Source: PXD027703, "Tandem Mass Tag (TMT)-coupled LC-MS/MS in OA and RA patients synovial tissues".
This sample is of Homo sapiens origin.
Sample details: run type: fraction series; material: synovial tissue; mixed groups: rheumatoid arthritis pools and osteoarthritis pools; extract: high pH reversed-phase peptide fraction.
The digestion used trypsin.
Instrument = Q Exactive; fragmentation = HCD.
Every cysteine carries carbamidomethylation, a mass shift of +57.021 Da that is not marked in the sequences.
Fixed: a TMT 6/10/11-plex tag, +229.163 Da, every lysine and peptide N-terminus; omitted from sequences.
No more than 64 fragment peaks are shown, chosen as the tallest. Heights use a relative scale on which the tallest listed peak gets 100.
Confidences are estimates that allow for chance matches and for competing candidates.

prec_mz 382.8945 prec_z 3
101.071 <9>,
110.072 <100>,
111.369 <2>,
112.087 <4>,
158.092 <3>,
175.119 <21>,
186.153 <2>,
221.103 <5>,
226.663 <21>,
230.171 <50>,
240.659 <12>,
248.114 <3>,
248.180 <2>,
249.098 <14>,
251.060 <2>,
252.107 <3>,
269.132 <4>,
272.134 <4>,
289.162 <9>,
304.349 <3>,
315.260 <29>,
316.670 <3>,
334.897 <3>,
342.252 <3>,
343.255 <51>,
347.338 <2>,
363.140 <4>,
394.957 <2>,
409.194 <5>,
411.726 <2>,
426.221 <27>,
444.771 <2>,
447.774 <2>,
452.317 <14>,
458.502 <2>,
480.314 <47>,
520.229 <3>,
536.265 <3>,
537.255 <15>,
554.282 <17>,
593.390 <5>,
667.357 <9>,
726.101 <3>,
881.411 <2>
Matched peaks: 101.071 Imm-Q | 110.072 Imm-H | 112.087 Imm-R-NH3 | 158.092 y(1)-NH3 | 175.119 y(1) | 230.171 whole tag | 240.659 b(2)^2 | 252.107 int. HN | 269.132 y(4)-NH3^2 | 272.134 y(2)-NH3 | 289.162 y(2) | 315.260 a(1) | 343.255 b(1) | 409.194 y(3)-NH3 | 426.221 y(3) | 452.317 a(2) | 480.314 b(2) | 536.265 y(4)-H2O | 537.255 y(4)-NH3 | 554.282 y(4) | 593.390 b(3) | 667.357 y(5)
Possible peptides: {"IHLQHNR": 0.99}
Mods: only the fixed ones | Chemical formula: C47[13C]4H84N17[15N]O12 | Theoretical neutral mass: 1145.6621 Da | Intensity explained: 83% | Cleavages seen: 6 of 6 | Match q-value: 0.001 | Protein's organism: Homo sapiens | Precursor neutral mass: 1145.662 Da | Specificity: one end was not made by the enzyme | Order taken from the database: none